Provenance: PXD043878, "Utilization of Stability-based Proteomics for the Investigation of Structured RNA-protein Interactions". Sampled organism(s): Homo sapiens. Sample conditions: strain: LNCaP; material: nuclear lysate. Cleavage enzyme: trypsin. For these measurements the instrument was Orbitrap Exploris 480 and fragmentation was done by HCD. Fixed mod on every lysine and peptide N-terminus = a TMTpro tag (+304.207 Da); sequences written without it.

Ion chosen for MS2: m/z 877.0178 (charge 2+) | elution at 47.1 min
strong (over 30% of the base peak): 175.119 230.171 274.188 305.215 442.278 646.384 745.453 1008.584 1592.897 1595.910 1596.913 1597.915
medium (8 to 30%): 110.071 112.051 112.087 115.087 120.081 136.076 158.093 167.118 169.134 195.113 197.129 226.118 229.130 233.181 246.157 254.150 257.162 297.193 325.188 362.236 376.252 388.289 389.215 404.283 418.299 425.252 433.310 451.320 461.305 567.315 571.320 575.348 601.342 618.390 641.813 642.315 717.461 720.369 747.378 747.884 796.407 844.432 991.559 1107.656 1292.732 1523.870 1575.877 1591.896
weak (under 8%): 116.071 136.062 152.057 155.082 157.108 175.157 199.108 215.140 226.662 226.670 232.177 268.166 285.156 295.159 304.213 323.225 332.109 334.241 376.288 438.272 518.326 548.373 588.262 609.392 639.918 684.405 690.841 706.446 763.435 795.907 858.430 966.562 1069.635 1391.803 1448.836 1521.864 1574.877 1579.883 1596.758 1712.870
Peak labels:
112.087  imm. R-17
157.108  y1-18
158.093  y1-17
175.119  y1
226.118  int(PGA)
229.130  y2-17
246.157  y2
254.150  int(VPG)
268.166  int(AVP)
285.156  int(VGGA)
305.215  tag ion
325.188  int(GAVP)
334.241  a1
362.236  b1
425.252  y4-17
433.310  a2
438.272  int(PGAVL)
442.278  y4
461.305  b2
518.326  b3
567.315  int(PGAVLE)
571.320  y5
575.348  b4
618.390  a5
646.384  b5
684.405  y6
717.461  a6
745.453  b6
991.559  y10-17
1008.584  y10
1069.635  b10
1107.656  y11
1292.732  y14
1391.803  y15
Match: GVGGAVPGAVLEPVAR, 99%
Modifications: only the fixed ones; Chemical formula: C72[13C]7H134N20[15N]2O22; Error: -0.5 ppm; Organism: Homo sapiens; Observed mass: 1752.021 Da; Order taken from the database: P7-V10, P13-V14